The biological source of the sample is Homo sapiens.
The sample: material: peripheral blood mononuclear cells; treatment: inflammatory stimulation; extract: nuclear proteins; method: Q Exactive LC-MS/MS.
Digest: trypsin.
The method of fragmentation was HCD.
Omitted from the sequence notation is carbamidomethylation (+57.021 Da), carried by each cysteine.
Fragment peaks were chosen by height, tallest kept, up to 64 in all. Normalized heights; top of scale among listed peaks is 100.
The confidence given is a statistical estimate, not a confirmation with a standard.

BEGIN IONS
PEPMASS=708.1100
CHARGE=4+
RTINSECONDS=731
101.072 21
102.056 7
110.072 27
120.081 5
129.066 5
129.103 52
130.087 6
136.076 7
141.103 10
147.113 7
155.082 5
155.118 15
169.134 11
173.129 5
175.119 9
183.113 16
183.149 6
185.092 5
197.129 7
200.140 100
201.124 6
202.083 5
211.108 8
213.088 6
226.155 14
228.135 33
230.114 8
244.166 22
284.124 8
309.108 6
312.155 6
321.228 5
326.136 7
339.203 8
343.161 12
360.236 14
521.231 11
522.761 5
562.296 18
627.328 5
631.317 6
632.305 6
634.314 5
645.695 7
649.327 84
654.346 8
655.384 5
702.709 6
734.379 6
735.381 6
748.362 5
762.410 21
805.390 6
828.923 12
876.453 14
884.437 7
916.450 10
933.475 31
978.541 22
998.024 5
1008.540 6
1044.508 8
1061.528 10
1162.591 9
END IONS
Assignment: NIDPVKNKEINSDQATQGNISSDRGK at M+1
Probability correct: 90%
PTMs: none | Formula: C115H194N38O45 | Bonds covered: 12 of 25 | Species: Homo sapiens | Observed mass: 2828.411 Da (M+1 peak) | Order taken from the database: N1-I2, P4-D13, Q14-A15, S22-D23, R24-G25
Assignments: immonium Q = 101.072, immonium E = 102.056, y1-18 = 129.103, y1-17 = 130.087, y1 = 147.113, internal PV-28 = 169.134, internal IS-28 = 173.129, internal IS-18 = 183.113, internal DP-28 = 185.092, internal PV = 197.129, a2 = 200.140, internal IS = 201.124, internal NS = 202.083, b2-17 = 211.108, internal DP = 213.088, b2 = 228.135, internal TQ = 230.114, internal DPV = 312.155, b3-17 = 326.136, b3 = 343.161, y3 = 360.236, y10-17^2 = 522.761, y5 = 562.296, y6-18 = 631.317, y6-17 = 632.305, y6 = 649.327, b13^2 = 734.379, y7 = 762.410, y8 = 876.453, b16^2 = 884.437, y9-17 = 916.450, y9 = 933.475, y10-17 = 1044.508, y10 = 1061.528, y11 = 1162.591